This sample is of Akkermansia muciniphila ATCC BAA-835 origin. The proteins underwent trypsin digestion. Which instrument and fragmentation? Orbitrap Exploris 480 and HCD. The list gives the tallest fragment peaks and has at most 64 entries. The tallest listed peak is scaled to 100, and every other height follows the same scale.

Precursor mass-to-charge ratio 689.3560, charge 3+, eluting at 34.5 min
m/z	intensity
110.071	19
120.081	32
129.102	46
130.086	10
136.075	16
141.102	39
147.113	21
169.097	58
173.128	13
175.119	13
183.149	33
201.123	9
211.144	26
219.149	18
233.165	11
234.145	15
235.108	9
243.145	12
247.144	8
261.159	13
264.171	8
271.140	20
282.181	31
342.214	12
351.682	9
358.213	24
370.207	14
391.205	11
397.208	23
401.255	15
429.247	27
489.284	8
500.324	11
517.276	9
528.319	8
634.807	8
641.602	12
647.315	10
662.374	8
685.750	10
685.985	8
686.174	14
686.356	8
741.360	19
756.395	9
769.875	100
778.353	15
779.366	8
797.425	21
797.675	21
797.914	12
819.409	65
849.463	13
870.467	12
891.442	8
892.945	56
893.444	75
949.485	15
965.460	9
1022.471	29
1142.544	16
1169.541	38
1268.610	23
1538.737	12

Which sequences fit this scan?
APIFVGGGVVFGPRPCDYSK 0.99

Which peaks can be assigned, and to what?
{"120.081": "imm. F", "129.102": "y1-18", "130.086": "y1-17", "136.075": "imm. Y", "141.102": "a2", "147.113": "y1", "169.097": "b2", "183.149": "internal PI-28", "211.144": "internal PI", "219.149": "internal FV-28", "233.165": "internal IF-28", "234.145": "y2", "247.144": "internal FV", "261.159": "internal IF", "264.171": "b3-18", "271.140": "internal VGGG", "282.181": "b3", "358.213": "internal PIF", "397.208": "y3", "401.255": "a4", "429.247": "b4", "500.324": "a5", "528.319": "b5", "634.807": "y11^2", "741.360": "y14^2", "769.875": "y15^2", "819.409": "y16^2", "892.945": "y17^2", "893.444": "y17^2 isotope", "949.485": "y18^2", "1022.471": "y9", "1169.541": "y10", "1268.610": "y11", "1538.737": "y15"}